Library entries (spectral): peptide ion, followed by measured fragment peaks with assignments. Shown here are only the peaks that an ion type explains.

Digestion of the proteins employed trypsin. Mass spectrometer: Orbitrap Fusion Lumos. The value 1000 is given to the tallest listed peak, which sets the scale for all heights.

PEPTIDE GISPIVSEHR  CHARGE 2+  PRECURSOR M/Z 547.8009
143.12; 281 a2 | 157.10; 66 SP-CO internal | 171.11; 151 b2
175.12; 119 y1 | 183.15; 213 PI-CO internal | 185.09; 78 SP internal
211.14; 112 PI internal | 240.13; 23 b3-H2O | 258.14; 56 b3
280.16; 22 ISP-H2O internal | 298.17; 108 ISP internal | 312.18; 154 y2
370.71; 21 y6++ | 397.24; 24 SPIV internal | 423.21; 20 y3-H2O
441.22; 37 y3 | 528.25; 380 y4 | 538.79; 30 parent-H2O++
627.32; 700 y5 | 740.40; 293 y6 | 820.43; 20 y7-NH3
837.46; 1000 y7 | 906.48; 42 y8-H2O | 924.49; 448 y8
Match confidence: firm

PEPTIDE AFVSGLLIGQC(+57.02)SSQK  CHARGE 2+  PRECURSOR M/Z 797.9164
120.08; 135 imm(F) | 147.11; 36 y1 | 187.11; 46 VS internal
191.12; 386 a2 | 219.11; 421 b2 | 226.12; 37 VSG-H2O internal
244.13; 33 VSG internal | 258.14; 173 y2-NH3 | 275.17; 39 y2
284.20; 39 GLL internal | 318.18; 78 b3 | 362.20; 92 y3
371.23; 103 SGLL internal | 449.23; 120 y4 | 462.23; 48 b5
547.32; 73 a6 | 575.32; 142 b6 | 609.26; 198 y5
688.40; 79 b7 | 720.30; 57 y6-NH3 | 737.32; 95 y6
777.32; 54 y7-NH3 | 794.34; 1000 y7 | 890.40; 36 y8-NH3
907.43; 641 y8 | 1020.51; 472 y9 | 1133.60; 96 y10
1190.62; 203 y11 | 1277.65; 316 y12
Match confidence: firm

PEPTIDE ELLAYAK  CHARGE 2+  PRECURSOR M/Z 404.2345
102.05; 93 a1 | 129.10; 297 y1-H2O | 130.09; 195 y1-NH3
136.08; 384 imm(Y) | 147.11; 465 y1 | 157.13; 80 LA-CO internal
185.13; 119 LA internal | 200.14; 113 y2-H2O | 207.11; 251 AY-CO internal
215.14; 679 a2 | 218.15; 777 y2 | 225.12; 75 b2-H2O
235.11; 193 AY internal | 243.13; 95 b2 | 306.14; 67 AYA internal
338.21; 159 b3-H2O | 348.19; 161 LAY internal | 381.21; 631 y3
452.25; 1000 y4 | 565.33; 525 y5 | 678.41; 34 y6
Match confidence: firm

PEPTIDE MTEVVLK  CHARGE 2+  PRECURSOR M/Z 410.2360
104.05; 1000 imm(M) | 129.10; 261 y1-H2O | 130.09; 175 y1-NH3
147.11; 422 y1 | 171.15; 41 VV-CO internal | 199.14; 90 VV internal
201.12; 84 EV-CO internal | 203.10; 78 TE-CO internal | 205.10; 370 a2
211.11; 40 EV-H2O internal | 213.09; 76 TE-H2O internal | 215.08; 114 b2-H2O
229.12; 236 EV internal | 231.10; 469 TE internal | 233.10; 114 b2
242.19; 101 y2-H2O | 260.20; 691 y2 | 310.17; 76 EVV-H2O internal
312.15; 60 TEV-H2O internal | 328.19; 246 EVV internal | 330.17; 800 TEV internal
344.13; 69 b3-H2O | 359.26; 388 y3 | 362.14; 61 b3
429.23; 326 TEVV internal | 458.33; 312 y4 | 569.36; 94 y5-H2O
587.37; 397 y5 | 688.42; 751 y6
Match confidence: firm